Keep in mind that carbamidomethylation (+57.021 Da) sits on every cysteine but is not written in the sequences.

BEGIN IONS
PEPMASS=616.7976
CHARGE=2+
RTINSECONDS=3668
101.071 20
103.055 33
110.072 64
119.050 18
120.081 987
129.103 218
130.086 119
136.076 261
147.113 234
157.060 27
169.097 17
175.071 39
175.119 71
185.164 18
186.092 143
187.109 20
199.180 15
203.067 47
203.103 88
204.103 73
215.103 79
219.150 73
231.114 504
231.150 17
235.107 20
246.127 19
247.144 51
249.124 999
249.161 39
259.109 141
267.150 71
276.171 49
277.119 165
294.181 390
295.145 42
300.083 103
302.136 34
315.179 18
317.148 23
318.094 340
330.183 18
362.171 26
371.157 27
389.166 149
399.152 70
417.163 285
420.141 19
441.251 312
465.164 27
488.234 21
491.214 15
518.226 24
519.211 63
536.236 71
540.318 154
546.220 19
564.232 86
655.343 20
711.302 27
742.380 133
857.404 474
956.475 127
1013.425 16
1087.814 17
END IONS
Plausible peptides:
1. EFVN[Deamidated]SDVFFK, secure, 99%
PTMs: deamidation on N4; Formula: C59H81N11O18; Calculated monoisotopic mass: 1231.5761 Da; Error: +3.7 ppm; Matched intensity: 73%; Neutral mass: 1231.581 Da; Order taken from the database: E1-F2
Peaks accounted for: immonium F 120.08, y1-H2O 129.10, y1-NH3 130.09, y1 147.11, internal N[Deamidated]S-CO 175.07, internal VN[Deamidated]-CO 187.11, internal N[Deamidated]S 203.07, internal VN[Deamidated] 215.10, internal FV-CO 219.15, internal FV 247.14, a2 249.12, b2-H2O 259.11, internal FF-CO 267.15, y2-H2O 276.17, b2 277.12, y2 294.18, internal FF 295.15, internal N[Deamidated]SD-H2O 300.08, internal VN[Deamidated]S 302.14, internal N[Deamidated]SD 318.09, internal FVN[Deamidated] 362.17, internal VN[Deamidated]SD 417.16, y3 441.25, b4 491.21, y4 540.32, y5 655.34, y6 742.38, y7 857.40, y8 956.48

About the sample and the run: Sample details: material: cell pellet. Proteins were subjected to digestion with trypsin. Acquired on Q Exactive.